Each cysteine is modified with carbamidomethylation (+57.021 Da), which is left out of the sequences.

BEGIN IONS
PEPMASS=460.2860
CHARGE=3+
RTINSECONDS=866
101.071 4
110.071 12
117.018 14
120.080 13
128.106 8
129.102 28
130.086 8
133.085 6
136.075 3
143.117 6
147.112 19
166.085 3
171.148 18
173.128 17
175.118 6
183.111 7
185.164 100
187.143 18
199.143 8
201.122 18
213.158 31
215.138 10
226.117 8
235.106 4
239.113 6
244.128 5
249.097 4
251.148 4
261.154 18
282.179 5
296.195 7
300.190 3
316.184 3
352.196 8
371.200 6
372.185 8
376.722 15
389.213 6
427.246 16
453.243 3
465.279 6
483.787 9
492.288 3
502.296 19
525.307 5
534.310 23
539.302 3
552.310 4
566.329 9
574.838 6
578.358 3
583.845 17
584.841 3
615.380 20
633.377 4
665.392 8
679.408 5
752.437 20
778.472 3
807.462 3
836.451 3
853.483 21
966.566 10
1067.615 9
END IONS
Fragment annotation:
| m/z | ion |
|---|---|
| 147.112 | y1 |
| 261.154 | y2 |
| 389.213 | y3 |
| 502.296 | y4 |
| 615.380 | y5 |
| 752.437 | y6 |
| 376.722 | y6^2+ |
| 853.483 | y7 |
| 427.246 | y7^2+ |
| 966.566 | y8 |
| 483.787 | y8^2+ |
| 1067.615 | y9 |
| 534.310 | y9^2+ |
| 583.845 | y10^2+ |
| 633.377 | y11^2+ |
| 213.158 | b2 |
| 129.102 | y1-H2O |
| 130.086 | y1-NH3 |
| 244.128 | y2-NH3 |
| 371.200 | y3-H2O |
| 372.185 | y3-NH3 |
| 836.451 | y7-NH3 |
| 525.307 | y9-H2O^2+ |
| 574.838 | y10-H2O^2+ |
| 185.164 | a2 |
| 171.148 | int(VV-CO) |
| 173.128 | int(VT-CO) |
| 183.111 | int(VT-H2O) |
| 187.143 | int(TL-CO) |
| 199.143 | int(VV) |
| 201.122 | int(VT) |
| 215.138 | int(TL) |
| 239.113 | int(TH) |
| 251.148 | int(HL) |
| 282.179 | int(VVT-H2O) |
| 300.190 | int(VVT) |
| 316.184 | int(TLT) |
| 352.196 | int(LTH) |
| 453.243 | int(TLTH) |
| 465.279 | int(LTHL) |
| 492.288 | int(HLLQ) |
| 101.071 | imm. Q |
| 110.071 | imm. H |
Call: IVVTLTHLLQNK
Confidence: very high
Theoretical neutral mass: 1377.8344 Da
Error: +1.3 ppm
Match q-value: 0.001
Source protein: Probable acetyl-CoA acetyltransferase (DDB_G0271544, Q86AD9)
Species: Dictyostelium discoideum
Residues the ladder does not order: none

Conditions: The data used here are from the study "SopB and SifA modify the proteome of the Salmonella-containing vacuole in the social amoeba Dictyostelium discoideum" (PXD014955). Species listed for the study: Dictyostelium discoideum and Salmonella enterica subsp. enterica serovar Typhimurium str. 14028S. The sample: fraction: gel slice 6. Peptides were produced with trypsin as the protease. Setup: Q Exactive, HCD.